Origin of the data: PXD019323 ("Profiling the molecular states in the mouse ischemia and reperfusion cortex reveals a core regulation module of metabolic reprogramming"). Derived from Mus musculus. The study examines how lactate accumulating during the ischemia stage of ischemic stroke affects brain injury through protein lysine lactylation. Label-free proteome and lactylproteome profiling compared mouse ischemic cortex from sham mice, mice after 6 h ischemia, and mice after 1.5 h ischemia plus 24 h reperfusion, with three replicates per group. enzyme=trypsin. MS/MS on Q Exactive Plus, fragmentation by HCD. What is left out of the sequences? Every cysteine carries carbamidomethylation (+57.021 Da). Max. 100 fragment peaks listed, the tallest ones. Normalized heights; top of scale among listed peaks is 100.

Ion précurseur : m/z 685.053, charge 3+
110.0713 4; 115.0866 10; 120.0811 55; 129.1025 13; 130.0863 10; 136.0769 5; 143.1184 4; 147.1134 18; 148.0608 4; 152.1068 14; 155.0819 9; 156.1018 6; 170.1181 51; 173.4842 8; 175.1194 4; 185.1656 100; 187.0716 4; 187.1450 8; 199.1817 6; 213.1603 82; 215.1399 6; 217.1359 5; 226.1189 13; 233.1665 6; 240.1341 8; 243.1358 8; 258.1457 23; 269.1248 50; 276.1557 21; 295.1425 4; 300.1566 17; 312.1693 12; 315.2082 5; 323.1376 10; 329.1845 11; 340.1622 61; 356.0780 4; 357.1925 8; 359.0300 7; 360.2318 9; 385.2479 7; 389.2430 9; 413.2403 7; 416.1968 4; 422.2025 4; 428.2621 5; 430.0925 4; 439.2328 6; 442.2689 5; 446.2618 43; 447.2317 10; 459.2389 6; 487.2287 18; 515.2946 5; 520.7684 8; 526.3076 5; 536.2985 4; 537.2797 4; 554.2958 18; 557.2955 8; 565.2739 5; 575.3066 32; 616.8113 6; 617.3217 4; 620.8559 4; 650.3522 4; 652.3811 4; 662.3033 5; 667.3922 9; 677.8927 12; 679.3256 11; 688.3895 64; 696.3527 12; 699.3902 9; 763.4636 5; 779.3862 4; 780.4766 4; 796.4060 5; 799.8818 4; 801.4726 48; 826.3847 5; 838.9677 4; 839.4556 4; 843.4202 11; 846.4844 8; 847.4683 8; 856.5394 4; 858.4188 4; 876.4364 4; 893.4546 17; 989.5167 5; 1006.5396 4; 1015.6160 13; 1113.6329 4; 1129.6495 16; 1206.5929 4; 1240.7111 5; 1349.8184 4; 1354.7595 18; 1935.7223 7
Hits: {"VLFPGNAPQNK(+86.04)ILEGLEK": "very likely"}
Formula: C94H153N23O28
Theoretical neutral mass: 2052.1255 Da
Share of listed intensity explained: 65%
Bonds covered: 12 of 17
Source protein: Microtubule-associated protein 1A (Map1a, Q9QYR6)
Species: Mus musculus
Neutral mass: 2052.137 Da
Order not fixed by the main ion series: V1-L2, P4-A7, P8-Q9
Fragment ions:
185.1656	a2
213.1603	b2
688.3895	y6
340.1622	PQN internal
120.0811	Imm-F
269.1248	PGN internal
801.4726	y7
446.2618	y4
575.3066	y5
258.1457	y2-H2O
276.1557	y2
1354.7595	y11
554.2958	PQNK(+86.04) internal
147.1134	y1
300.1566	LEG internal
1129.6495	y9
226.1189	PQ internal
129.1025	y1-H2O
1015.6160	y8
677.8927	y11++
329.1845	NK(+86.04) internal
130.0863	y1-NH3
389.2430	y3
699.3902	b7
155.0819	PG internal
360.2318	b3
243.1358	LE internal
557.2955	y5-H2O
847.4683	y15++
413.2403	ILEG internal
215.1399	LE-CO internal
442.2689	NK(+86.04)I internal
565.2739	PGNAPQ internal
416.1968	FPGN internal
187.0716	EG internal